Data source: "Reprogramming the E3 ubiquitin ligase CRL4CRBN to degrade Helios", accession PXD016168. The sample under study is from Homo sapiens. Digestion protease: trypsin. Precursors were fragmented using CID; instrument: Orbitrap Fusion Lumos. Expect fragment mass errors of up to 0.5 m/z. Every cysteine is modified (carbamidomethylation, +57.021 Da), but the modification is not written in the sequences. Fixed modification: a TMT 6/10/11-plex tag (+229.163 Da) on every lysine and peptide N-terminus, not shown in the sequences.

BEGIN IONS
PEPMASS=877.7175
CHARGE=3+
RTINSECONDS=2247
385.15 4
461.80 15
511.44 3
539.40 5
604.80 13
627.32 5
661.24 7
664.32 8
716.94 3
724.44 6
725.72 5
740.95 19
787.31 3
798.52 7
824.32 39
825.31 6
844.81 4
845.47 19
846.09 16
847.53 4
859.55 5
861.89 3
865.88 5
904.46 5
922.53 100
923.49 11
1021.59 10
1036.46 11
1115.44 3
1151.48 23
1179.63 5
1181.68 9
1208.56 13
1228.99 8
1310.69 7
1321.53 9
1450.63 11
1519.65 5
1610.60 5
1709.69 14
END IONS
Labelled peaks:
* 539.40 = y4
* 724.44 = y6
* 922.53 = y8
* 461.80 = y8²⁺
* 1021.59 = y9
* 511.44 = y9²⁺
* 1181.68 = y10
* 1310.69 = y11
* 740.95 = y13²⁺
* 798.52 = y14²⁺
* 664.32 = b4
* 824.32 = b5
* 1036.46 = b7
* 1151.48 = b8
* 1208.56 = b9
* 604.80 = b9²⁺
* 1321.53 = b10
* 661.24 = b10²⁺
* 1450.63 = b11
* 725.72 = b11²⁺
* 1610.60 = b12
* 1709.69 = b13
* 1115.44 = b18²⁺
* 1179.63 = b19²⁺
* 1228.99 = b20²⁺
* 716.94 = b11-H2O²⁺
* 825.31 = b5 M+1
* 923.49 = y8 M+1
Possible identities:
  CGGCCPDDGLECVPTGQHQVR, probability 0.99
Mods: only the fixed ones
Elemental formula: C101[13C]4H168N33[15N]O37S4
Calculated mass: 2630.1297 Da
Matched intensity: 83%
From protein: Vascular endothelial growth factor B (VEGFB, P49765)
Residues: 78-98
Residues whose order the peaks leave open: C1-C4, P6-D7, P14-T15, G16-Q17